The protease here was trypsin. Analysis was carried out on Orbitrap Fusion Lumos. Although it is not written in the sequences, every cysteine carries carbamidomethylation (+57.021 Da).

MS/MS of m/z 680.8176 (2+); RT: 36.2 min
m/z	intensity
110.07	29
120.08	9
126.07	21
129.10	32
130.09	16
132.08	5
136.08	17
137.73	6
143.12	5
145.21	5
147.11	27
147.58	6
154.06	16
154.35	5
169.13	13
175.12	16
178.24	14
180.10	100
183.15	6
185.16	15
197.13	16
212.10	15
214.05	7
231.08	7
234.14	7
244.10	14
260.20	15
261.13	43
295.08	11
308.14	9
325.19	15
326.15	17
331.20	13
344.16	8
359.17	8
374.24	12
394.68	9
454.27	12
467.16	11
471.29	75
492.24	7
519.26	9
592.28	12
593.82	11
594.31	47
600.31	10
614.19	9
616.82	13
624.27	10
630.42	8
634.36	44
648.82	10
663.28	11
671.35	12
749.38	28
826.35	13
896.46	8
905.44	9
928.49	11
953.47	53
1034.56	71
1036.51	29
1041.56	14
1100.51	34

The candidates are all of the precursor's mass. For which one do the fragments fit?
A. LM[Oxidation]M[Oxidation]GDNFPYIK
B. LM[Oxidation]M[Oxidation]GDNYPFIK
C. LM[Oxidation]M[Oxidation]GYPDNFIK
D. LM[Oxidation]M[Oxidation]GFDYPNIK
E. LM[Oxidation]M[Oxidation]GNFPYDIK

Option D: LM[Oxidation]M[Oxidation]GFDYPNIK. Matched b and y ions: 7 for A, 7 for B, 7 for C, 11 for D and 7 for E.

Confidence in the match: 99%
Peak assignments: [(471.29, "y4"), (953.47, "y8"), (634.36, "y5"), (261.13, "b2"), (1100.51, "y9"), (129.10, "y1-18"), (1036.51, "y9-64"), (749.38, "y6"), (147.11, "y1"), (136.08, "imm(Y)"), (130.09, "y1-17"), (197.13, "b2-64"), (325.19, "internal PNI"), (260.20, "y2"), (826.35, "b7-64"), (454.27, "y4-17"), (592.28, "y10-64^2"), (374.24, "y3"), (663.28, "b6-64"), (467.16, "internal M[Oxidation]GFD"), (624.27, "y10^2"), (648.82, "parent-64^2"), (120.08, "imm(F)"), (344.16, "b3-64"), (896.46, "y7")]